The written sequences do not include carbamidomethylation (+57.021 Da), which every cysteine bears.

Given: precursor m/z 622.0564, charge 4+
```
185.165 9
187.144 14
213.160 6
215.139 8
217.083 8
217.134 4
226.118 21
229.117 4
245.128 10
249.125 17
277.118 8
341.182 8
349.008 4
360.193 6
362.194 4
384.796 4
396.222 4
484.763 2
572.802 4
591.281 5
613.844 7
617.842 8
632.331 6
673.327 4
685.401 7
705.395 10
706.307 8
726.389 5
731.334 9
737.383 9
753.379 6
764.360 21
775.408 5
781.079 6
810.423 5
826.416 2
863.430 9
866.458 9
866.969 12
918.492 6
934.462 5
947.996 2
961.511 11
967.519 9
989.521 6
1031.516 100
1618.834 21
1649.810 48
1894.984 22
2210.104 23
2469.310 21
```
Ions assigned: 591.281 [y11^2+], 685.401 [b7], 706.307 [y13^2+], 731.334 [y7], 961.511 [b9]
Match: TSVRIGAFEIDDAELHGESPGER
Chance of being right: 60%
Other contenders: something unlisted (40%)

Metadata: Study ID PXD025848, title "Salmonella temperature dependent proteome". Species of origin: Salmonella enterica subsp. enterica serovar Typhimurium str. 14028S. The study examines how Salmonella Typhimurium adapts its proteome to growth outside the host, combining nutrient-rich (LB) or minimal (PCN) medium with growth temperatures from 8 °C to 37 °C. Whole-cell lysates of wild-type cultures at late-log phase were analysed by label-free quantification, with three biological replicates per condition. Each lower temperature was compared with 37 °C in the same medium. The sample: strain: 14028s (NCTC 12023); genotype: wild type; material: whole cell lysate; treatment: growth temperature 20 °C; medium: LB medium. Protease: trypsin. Instrument for these spectra: Q Exactive.